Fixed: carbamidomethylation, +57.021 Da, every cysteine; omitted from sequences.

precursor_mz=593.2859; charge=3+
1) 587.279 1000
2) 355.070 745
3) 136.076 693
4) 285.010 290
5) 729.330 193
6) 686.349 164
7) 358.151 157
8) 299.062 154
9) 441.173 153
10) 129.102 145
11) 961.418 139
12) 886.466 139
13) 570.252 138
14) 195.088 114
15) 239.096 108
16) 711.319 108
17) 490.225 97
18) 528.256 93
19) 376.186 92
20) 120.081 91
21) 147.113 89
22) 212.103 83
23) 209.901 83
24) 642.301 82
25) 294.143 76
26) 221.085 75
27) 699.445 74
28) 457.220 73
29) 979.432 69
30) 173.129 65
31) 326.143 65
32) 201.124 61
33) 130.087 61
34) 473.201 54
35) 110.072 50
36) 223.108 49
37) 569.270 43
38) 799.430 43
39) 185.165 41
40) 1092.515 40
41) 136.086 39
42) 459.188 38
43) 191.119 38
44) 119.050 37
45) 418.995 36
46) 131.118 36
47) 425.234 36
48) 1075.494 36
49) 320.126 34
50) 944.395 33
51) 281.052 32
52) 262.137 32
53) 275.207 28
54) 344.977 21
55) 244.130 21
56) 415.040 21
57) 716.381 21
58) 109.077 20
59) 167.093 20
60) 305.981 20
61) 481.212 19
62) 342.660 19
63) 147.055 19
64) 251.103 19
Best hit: GHYVANSYSLVPNNDK, secure, 99%
PTMs: none | Elemental formula: C78H116N22O26 | Error: -4.1 ppm | Bond coverage: 14 of 15 | Protein: Alanine--tRNA ligase (alaS, Q18BE7) | Residues: 21-36 | Taxon: Clostridioides difficile | Precursor neutral mass: 1776.836 Da
Annotated peaks: 110.072: H immonium; 129.102: y1-H2O; 130.087: y1-NH3; 136.076: Y immonium; 147.113: y1; 167.093: a2; 173.129: internal-SL-CO; 195.088: b2; 201.124: internal-SL; 212.103: internal-PN; 223.108: internal-SY-CO; 244.130: y2-H2O; 251.103: internal-SY; 262.137: y2; 294.143: y5++; 358.151: b3; 376.186: y3; 441.173: internal-PNND; 457.220: b4; 473.201: y4-NH3; 481.212: b9-H2O++; 490.225: y4; 528.256: b5; 569.270: y5-H2O; 570.252: y5-NH3; 587.279: y5; 642.301: b6; 686.349: y6; 711.319: b7-H2O; 729.330: b7; 799.430: y7; 886.466: y8; 961.418: b9-H2O; 979.432: b9; 1075.494: b10-NH3; 1092.515: b10

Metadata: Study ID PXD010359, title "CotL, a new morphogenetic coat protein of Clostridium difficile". In terms of species, the sample is from Clostridioides difficile 630. Experimental condition: strain: 630; material: spores; extract: total spore proteins, urea 8 M. Proteolysis: trypsin. The fragmentation method was HCD, and the measurements were made on Q Exactive HF.